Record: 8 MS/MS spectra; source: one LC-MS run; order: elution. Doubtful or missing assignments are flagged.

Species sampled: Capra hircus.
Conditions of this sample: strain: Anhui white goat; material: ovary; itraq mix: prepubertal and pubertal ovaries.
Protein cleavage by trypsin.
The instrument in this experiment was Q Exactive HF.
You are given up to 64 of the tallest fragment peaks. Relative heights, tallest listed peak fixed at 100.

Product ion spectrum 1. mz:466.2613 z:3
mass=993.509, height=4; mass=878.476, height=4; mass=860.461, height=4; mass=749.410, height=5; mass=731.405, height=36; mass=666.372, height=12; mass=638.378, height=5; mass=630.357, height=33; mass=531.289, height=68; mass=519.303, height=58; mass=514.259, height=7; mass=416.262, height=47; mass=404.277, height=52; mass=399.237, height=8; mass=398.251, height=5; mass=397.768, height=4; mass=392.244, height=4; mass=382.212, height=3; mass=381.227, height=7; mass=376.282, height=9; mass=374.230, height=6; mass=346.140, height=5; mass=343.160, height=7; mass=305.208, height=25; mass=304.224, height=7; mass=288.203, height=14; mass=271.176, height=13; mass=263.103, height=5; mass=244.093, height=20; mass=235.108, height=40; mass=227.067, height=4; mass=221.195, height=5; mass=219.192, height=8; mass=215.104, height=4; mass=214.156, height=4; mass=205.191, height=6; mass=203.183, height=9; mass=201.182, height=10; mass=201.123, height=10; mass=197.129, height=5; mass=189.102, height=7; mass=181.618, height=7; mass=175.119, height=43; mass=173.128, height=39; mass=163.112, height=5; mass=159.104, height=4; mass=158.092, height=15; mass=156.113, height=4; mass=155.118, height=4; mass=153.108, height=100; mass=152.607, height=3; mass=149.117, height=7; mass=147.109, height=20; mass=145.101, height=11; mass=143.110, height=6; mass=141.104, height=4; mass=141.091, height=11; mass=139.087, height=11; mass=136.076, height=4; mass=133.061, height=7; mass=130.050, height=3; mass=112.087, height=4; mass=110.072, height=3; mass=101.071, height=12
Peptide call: (itraq8)-VN(deam)FTVDQIR, 0.99
Matched intensity: 64% | Precursor neutral mass: 1395.762 Da
Marked peaks: 531.289 (y4); 519.303 (b2); 404.277 (b1); 416.262 (y3); 175.119 (y1); 235.108 (int N(deam)F-CO); 173.128 (int TV-CO); 731.405 (y6); 630.357 (y5); 244.093 (int DQ); 158.092 (y1-NH3); 288.203 (y2); 271.176 (y2-NH3); 666.372 (b3); 101.071 (imm. Q); 201.123 (int TV); 376.282 (a1); 399.237 (y3-NH3); 343.160 (int VDQ); 514.259 (y4-NH3); 749.410 (b4-H2O); 638.378 (a3); 263.103 (int N(deam)F); 398.251 (y3-H2O); 860.461 (y7-H2O); 112.087 (imm. R-NH3); 215.104 (int VD); 878.476 (y7); 993.509 (y8)

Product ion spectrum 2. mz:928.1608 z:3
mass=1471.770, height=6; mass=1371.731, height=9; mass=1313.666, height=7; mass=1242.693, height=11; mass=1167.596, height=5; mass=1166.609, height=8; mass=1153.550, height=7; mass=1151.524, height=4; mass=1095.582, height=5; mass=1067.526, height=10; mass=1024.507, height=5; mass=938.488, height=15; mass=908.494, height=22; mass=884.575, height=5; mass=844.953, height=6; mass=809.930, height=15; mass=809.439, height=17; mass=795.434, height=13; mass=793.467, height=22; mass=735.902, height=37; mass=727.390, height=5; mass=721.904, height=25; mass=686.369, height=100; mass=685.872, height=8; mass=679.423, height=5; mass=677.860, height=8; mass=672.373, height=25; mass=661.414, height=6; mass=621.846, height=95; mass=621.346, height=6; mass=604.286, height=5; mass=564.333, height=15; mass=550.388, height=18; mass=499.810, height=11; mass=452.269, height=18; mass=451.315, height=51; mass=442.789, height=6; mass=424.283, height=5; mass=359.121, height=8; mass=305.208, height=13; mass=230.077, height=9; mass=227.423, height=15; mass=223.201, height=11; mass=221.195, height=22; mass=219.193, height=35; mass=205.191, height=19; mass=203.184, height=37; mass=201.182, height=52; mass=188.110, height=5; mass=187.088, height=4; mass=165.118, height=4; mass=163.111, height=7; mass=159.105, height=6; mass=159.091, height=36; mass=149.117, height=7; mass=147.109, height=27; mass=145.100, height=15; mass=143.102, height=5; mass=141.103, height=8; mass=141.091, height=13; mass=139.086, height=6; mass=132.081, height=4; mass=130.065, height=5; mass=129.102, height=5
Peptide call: (itraq8)-FK(itraq8)NEDEVFAWN(deam)NEVK(itraq8), 0.95
Matched intensity: 50% | Precursor neutral mass: 2781.461 Da
Marked peaks: 686.369 (b6^2); 621.846 (b5^2); 451.315 (y1); 735.902 (b7^2); 159.091 (imm. W); 793.467 (y4); 908.494 (y5); 550.388 (y2); 809.439 (b8^2); 564.333 (b4^2); 305.208 (tag ion); 499.810 (b3^2); 1242.693 (b5); 230.077 (int N(deam)N); 1371.731 (b6); 677.860 (b6-NH3^2); 442.789 (b2^2); 661.414 (y3-H2O); 844.953 (b9^2); 424.283 (a1); 679.423 (y3); 884.575 (b2); 727.390 (b7-NH3^2)

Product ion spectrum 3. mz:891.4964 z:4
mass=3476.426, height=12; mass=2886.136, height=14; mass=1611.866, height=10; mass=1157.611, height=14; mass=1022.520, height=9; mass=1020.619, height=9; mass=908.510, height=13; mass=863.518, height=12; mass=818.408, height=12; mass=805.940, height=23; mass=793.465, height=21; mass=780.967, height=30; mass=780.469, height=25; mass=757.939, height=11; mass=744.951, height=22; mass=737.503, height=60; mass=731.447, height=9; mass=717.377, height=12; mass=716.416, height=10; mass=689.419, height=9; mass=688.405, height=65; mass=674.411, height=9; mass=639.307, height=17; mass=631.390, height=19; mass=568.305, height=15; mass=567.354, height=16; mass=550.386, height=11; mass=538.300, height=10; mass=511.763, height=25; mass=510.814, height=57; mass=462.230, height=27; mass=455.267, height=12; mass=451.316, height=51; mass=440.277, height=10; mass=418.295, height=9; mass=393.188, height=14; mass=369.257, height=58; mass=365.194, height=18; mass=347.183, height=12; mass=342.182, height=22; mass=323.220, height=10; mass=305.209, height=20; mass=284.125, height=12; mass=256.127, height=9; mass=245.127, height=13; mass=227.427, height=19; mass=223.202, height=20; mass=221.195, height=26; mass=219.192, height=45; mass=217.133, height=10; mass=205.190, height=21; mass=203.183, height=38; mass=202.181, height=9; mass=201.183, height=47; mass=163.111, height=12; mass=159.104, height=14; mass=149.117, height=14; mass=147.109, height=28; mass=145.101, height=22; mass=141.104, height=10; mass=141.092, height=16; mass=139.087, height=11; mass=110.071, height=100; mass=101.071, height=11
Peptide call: (itraq8)-K(itraq8)PADLQNLAPGTHPPFITFN(deam)NEVK(itraq8) as its M+1 isotope, 0.85
Matched intensity: 51% | Precursor neutral mass: 3561.956 Da (M+1 peak)
Marked peaks: 110.071 (imm. H); 688.405 (b7^2); 737.503 (b1); 369.257 (b1^2); 510.814 (b4^2); 451.316 (y1); 780.967 (b9^2 iso1); 780.469 (b9^2); 805.940 (y11^2); 744.951 (b8^2); 342.182 (int PPF); 793.465 (y4); 305.209 (tag ion); 631.390 (b6^2); 639.307 (int PADLQN); 567.354 (b5^2); 393.188 (int PGTH); 245.127 (int PF); 908.510 (y5); 550.386 (y2); 101.071 (imm. Q); 217.133 (int PF-CO); 1020.619 (b4); 256.127 (int PGT)

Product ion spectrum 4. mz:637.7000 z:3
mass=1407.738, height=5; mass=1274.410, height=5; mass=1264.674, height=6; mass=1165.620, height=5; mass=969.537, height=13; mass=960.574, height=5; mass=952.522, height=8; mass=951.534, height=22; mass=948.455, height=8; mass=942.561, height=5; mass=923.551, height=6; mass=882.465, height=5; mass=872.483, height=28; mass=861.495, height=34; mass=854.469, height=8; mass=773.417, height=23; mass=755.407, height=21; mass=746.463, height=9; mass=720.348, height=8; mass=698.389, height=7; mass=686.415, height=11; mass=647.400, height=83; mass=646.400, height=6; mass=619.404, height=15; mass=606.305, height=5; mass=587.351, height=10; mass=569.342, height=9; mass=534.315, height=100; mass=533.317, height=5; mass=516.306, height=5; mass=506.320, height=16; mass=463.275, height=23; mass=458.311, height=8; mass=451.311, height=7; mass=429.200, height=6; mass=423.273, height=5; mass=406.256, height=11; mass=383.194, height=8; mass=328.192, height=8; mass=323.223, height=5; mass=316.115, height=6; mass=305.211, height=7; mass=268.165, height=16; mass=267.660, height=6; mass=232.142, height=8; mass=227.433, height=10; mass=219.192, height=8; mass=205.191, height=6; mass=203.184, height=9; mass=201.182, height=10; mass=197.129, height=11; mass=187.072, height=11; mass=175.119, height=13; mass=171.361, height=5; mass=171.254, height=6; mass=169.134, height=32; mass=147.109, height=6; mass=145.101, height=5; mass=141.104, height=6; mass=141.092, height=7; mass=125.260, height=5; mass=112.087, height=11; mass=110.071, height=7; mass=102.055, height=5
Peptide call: unassigned
Precursor neutral mass: 1910.078 Da

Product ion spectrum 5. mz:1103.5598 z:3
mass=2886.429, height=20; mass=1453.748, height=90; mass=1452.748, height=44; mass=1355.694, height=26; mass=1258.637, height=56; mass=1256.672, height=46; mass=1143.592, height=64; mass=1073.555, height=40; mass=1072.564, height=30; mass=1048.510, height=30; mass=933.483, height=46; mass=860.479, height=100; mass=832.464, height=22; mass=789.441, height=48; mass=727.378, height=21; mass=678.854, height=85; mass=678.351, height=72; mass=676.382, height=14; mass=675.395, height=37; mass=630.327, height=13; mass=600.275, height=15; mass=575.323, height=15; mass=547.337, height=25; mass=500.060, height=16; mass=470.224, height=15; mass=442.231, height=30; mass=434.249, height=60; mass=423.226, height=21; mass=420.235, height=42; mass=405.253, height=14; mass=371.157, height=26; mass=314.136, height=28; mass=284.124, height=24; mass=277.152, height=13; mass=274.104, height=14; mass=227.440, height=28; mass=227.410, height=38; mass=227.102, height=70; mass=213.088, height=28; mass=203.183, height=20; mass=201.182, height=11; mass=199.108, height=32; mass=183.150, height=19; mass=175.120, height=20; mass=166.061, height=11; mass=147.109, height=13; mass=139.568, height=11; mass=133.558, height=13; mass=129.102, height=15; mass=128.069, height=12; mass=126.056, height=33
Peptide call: (itraq8)-ELQNAPDAIPESGVEPPPLDTAWVEATR as its M+2 isotope, 0.99
Matched intensity: 73% | Precursor neutral mass: 3307.658 Da (M+2 peak)
Marked peaks: 860.479 (b5); 1453.748 (y13 iso1); 678.854 (y12^2 iso1); 678.351 (y12^2); 227.102 (int PE); 1143.592 (b8); 434.249 (b1); 1258.637 (y11); 789.441 (b4); 1256.672 (b9); 933.483 (y8); 1452.748 (y13); 1073.555 (y20-H2O^2); 675.395 (b3); 199.108 (int PE-CO); 1048.510 (y9); 1072.564 (b7); 314.136 (int PES); 213.088 (int PD); 1355.694 (y12); 371.157 (int PESG); 547.337 (b2); 284.124 (int APD); 423.226 (int VEPP); 175.120 (y1); 575.323 (y5); 470.224 (int PESGV); 274.104 (int ESG)

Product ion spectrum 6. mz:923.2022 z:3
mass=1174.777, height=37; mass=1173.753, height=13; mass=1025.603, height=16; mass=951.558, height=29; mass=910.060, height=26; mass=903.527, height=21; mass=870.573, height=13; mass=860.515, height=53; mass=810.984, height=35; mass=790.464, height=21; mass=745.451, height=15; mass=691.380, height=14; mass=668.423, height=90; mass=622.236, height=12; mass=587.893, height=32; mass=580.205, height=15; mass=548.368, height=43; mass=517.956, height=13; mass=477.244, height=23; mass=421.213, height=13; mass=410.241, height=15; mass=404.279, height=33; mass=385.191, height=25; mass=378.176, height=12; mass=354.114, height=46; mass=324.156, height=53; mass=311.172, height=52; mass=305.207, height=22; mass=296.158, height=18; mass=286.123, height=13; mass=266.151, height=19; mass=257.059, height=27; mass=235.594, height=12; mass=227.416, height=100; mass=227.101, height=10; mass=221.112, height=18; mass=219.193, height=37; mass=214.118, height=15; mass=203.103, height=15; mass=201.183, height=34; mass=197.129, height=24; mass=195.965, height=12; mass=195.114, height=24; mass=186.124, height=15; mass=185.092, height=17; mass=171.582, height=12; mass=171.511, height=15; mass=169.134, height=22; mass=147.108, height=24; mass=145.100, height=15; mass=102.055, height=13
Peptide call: (itraq8)-VETGVLK(itraq8)PGMVVTFAPVNVTT, 0.90
Matched intensity: 37% | From protein: Elongation factor 1-alpha (EEF1A1, A0A452E2H7) | Location: 267-287 | Precursor neutral mass: 2766.585 Da | Termini: one end was not made by the enzyme
Marked peaks: 668.423 (b7^2); 860.515 (b11^2); 311.172 (int PVN); 810.984 (b10^2); 404.279 (b1); 951.558 (b13-H2O^2); 910.060 (b12^2); 385.191 (int PGMV); 790.464 (b5); 221.112 (y2); 1025.603 (b14-NH3^2); 745.451 (b9^2); 410.241 (int PVNV); 203.103 (y2-H2O); 691.380 (b4); 286.123 (int PGM); 102.055 (y1-H2O)

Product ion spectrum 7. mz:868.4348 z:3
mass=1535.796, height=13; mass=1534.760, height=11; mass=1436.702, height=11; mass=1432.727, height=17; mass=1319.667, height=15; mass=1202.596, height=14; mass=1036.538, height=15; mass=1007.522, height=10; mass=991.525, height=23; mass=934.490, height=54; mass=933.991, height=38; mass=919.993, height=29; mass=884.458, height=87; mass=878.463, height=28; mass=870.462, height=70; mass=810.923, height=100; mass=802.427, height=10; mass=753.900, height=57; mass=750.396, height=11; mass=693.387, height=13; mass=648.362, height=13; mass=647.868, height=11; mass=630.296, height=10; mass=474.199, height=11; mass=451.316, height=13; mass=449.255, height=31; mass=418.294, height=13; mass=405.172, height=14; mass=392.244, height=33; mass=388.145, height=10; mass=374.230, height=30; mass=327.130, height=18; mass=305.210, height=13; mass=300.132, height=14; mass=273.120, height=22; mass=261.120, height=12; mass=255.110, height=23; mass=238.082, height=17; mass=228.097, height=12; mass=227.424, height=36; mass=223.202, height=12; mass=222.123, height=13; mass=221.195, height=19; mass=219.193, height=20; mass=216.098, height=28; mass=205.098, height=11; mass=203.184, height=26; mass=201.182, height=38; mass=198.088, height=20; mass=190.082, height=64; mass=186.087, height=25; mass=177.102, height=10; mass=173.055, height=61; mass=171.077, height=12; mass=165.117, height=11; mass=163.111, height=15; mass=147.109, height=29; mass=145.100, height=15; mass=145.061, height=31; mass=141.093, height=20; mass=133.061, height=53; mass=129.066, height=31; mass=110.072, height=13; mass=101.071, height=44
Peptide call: (itraq8)-SGPFGQIFRPDNFVFGQSGAGN, 0.99
Matched intensity: 54% | Precursor neutral mass: 2602.283 Da | Termini: one end was not made by the enzyme
Marked peaks: 810.923 (b12^2); 884.458 (b13^2); 190.082 (y2); 173.055 (y2-NH3); 753.900 (b11^2); 934.490 (b14^2 iso1); 133.061 (y1); 101.071 (imm. Q); 933.991 (b14^2); 392.244 (b1); 216.098 (int SGA); 878.463 (b6); 186.087 (int GAG); 255.110 (int GQS-H2O); 273.120 (int GQS); 198.088 (int SGA-H2O); 327.130 (int PDN); 405.172 (y5); 300.132 (y4-H2O); 693.387 (b4); 305.210 (tag ion); 261.120 (y3); 647.868 (b9^2); 474.199 (int PDNF); 388.145 (y5-NH3); 1007.522 (b15^2)

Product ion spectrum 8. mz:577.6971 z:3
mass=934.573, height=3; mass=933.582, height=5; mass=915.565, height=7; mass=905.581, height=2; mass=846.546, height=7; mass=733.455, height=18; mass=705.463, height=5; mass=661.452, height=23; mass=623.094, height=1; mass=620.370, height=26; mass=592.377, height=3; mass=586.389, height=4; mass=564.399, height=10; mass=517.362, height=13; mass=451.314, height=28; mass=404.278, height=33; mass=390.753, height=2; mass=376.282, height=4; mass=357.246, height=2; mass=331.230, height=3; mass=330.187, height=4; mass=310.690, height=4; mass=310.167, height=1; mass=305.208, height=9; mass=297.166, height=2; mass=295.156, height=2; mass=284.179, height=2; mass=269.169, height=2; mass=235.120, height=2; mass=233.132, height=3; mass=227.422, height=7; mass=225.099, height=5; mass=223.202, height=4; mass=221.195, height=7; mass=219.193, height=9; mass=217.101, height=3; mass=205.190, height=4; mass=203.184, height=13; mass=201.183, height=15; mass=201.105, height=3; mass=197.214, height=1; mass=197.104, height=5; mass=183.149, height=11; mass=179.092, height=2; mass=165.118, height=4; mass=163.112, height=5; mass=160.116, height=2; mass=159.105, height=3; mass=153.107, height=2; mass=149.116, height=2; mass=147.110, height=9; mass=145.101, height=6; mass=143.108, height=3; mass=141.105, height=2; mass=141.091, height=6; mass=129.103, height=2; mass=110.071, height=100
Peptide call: (itraq8)-VICILSHPIK(itraq8), 0.99
Matched intensity: 65% | Precursor neutral mass: 1730.069 Da
Marked peaks: 110.071 (imm. H); 404.278 (b1); 451.314 (y1); 620.370 (b3); 661.452 (y3); 733.455 (b4); 517.362 (b2); 564.399 (y2); 915.565 (b6-H2O); 846.546 (b5); 197.104 (int SH-CO); 705.463 (a4); 225.099 (int SH); 933.582 (b6); 376.282 (a1); 217.101 (int IC); 331.230 (y3^2); 592.377 (a3); 235.120 (int HP); 905.581 (a6)